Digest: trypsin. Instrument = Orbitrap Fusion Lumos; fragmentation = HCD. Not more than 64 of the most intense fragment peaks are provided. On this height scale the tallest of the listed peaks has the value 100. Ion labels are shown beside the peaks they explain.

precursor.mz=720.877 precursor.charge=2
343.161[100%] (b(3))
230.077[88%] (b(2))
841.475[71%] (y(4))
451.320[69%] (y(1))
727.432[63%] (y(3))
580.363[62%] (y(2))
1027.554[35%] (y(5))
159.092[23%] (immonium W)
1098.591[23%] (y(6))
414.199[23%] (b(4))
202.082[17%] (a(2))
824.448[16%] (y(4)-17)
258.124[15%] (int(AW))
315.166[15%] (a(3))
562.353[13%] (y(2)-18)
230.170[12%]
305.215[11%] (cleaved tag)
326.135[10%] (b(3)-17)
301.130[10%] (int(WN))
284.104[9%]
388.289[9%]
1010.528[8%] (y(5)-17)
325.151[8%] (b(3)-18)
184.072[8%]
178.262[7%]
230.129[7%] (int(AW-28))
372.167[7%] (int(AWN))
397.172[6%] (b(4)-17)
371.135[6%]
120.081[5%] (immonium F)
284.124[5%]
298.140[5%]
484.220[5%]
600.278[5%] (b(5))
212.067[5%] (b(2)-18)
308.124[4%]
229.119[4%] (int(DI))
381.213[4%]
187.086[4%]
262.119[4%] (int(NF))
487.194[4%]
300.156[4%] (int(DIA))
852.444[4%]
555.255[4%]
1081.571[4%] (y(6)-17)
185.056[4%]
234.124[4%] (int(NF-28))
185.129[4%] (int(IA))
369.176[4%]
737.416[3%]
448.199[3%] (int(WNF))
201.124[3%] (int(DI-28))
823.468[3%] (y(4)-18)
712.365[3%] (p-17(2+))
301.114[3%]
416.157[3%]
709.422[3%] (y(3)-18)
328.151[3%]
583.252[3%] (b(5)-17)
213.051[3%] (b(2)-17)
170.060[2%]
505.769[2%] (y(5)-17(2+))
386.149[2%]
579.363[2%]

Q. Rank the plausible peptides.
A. NDIAWNFEK[+304.2071]
Posterior probability: 99%

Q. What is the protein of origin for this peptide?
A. Glutathione peroxidase 1 (Gpx1, P11352), residues 156 to 164.

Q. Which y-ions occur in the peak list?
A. y1, y2, y3, y4, y5 and y6.

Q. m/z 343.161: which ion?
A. m/z 343.161 = b(3); the first 3 residues (NDI), charge 1+.